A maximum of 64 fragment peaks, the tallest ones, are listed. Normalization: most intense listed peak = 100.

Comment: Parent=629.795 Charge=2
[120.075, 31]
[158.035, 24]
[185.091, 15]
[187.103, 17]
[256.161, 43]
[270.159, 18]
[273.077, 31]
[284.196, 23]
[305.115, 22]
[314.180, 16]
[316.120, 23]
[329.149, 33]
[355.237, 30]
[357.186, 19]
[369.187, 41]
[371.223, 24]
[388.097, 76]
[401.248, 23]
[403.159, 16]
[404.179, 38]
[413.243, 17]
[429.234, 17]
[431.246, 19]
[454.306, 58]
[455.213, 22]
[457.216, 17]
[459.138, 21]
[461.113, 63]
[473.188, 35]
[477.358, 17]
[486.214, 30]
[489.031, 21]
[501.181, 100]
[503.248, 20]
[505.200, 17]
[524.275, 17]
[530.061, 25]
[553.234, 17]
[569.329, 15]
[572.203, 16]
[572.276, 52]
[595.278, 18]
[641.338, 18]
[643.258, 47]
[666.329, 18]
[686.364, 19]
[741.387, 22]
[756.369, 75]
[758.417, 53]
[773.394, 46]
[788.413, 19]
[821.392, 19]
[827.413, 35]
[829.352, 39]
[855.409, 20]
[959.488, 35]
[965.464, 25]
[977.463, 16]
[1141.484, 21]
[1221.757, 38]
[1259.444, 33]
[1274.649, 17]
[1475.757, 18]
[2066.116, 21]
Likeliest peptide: [Acetyl]-DDDIAALVVDNG [confident, 99%]
Modified residues: acetylation on the N-terminus | Formula: C52H83N13O23 | Theoretical neutral mass: 1257.5725 Da | Share of listed intensity explained: 38% | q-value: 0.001 | Measured neutral mass: 1257.575 Da
Annotation: 501.181 is b4+, 388.097 is b3+, 756.369 is b7+, 758.417 is y8+, 643.258 is b6+, 404.179 is y4+, 473.188 is a4+, 827.413 is a8+, 329.149 is internal-VDN, 273.077 is b2+, 486.214 is y5-NH3+, 355.237 is internal-AALV, 284.196 is internal-ALV, 741.387 is y8-NH3+, 305.115 is y3+, 503.248 is y5+, 855.409 is b8+, 572.203 is b5+

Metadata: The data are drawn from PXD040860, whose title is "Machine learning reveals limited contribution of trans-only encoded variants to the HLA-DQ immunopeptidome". Biological source: Homo sapiens. HLA-DQ-bound peptides were purified with an HLA-DQ-specific antibody from 16 HLA-homozygous B lymphoblastoid cell lines covering 14 frequent HLA-DQ molecules. The data were used to train and evaluate a peptide presentation predictor and to test whether trans-only HLA-DQ alpha/beta variants contribute to the HLA-DQ immunopeptidome. Each cell line's eluate was fractionated by reversed-phase HPLC, and each fraction was run separately. Prep note: protease digestion skipped. Measured on TripleTOF 5600.